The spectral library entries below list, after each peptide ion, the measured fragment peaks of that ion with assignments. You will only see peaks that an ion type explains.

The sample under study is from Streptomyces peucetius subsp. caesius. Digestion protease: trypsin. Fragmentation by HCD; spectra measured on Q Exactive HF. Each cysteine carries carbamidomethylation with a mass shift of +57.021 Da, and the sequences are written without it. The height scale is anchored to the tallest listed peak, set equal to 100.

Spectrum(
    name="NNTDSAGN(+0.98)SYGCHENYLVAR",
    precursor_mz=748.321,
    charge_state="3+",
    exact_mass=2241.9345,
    ms2=[(175.119, 80, "y1"), (212.067, 88, "b2-NH3"), (216.098, 19, "internal NT"), (217.082, 15, "internal TD"), (229.093, 100, "b2"), (246.156, 55, "y2"), (267.109, 18, "internal HE"), (313.115, 32, "b3-NH3"), (330.142, 18, "b3"), (345.225, 48, "y3"), (428.142, 18, "b4-NH3"), (458.307, 46, "y4"), (501.263, 35, "y8++"), (609.792, 38, "y10++"), (621.377, 38, "y5"), (691.315, 41, "y11++"), (734.833, 79, "y12++"), (735.419, 44, "y6"), (792.349, 37, "y13++"), (811.851, 11, "y14-H2O++"), (812.353, 14, "y14-NH3++"), (820.860, 84, "y14++"), (856.381, 32, "y15++"), (864.459, 75, "y7"), (890.879, 12, "y16-H2O++"), (891.386, 18, "y16-NH3++"), (899.895, 44, "y16++"), (957.407, 26, "y17++"), (1001.516, 89, "y8"), (1007.920, 17, "y18++"), (1161.551, 32, "y9"), (1218.570, 71, "y10"), (1381.641, 30, "y11"), (1468.659, 21, "y12"), (1583.697, 11, "y13")]
)
Estimated confidence: confident